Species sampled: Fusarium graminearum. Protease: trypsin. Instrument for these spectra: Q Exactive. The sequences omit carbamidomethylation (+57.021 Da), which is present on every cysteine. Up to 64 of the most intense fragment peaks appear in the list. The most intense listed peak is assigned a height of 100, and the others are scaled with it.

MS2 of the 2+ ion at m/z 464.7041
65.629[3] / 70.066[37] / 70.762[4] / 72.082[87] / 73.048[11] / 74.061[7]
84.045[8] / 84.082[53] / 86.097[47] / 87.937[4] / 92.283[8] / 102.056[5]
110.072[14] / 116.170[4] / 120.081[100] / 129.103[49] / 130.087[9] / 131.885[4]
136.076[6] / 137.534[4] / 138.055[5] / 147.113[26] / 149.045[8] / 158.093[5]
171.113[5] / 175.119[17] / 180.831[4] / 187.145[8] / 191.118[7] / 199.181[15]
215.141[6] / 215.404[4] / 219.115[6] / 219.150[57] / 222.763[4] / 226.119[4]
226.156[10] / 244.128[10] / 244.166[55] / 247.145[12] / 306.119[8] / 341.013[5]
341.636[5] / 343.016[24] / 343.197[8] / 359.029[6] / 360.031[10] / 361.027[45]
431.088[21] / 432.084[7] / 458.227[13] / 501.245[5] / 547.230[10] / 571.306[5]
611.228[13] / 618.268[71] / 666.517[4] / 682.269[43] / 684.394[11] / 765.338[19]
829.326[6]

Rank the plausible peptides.
1) VFAM(ox)CER (confidence 95%)

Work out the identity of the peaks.
72.082 (immonium V), 84.045 (immonium E-H2O), 102.056 (immonium E), 120.081 (immonium F), 158.093 (y1-NH3), 175.119 (y1), 219.150 (a2), 247.145 (b2), 306.119 (y4++), 341.636 (y5++), 547.230 (y4-CH4SO), 611.228 (y4), 618.268 (y5-CH4SO), 682.269 (y5), 765.338 (y6-CH4SO), 829.326 (y6)

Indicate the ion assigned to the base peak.
The annotation at m/z 120.081 is immonium F, which stands for the immonium ion of phenylalanine.

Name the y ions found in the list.
y1, y4, y5 and y6.

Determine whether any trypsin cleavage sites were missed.
No missed cleavages.

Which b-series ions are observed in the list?
b2.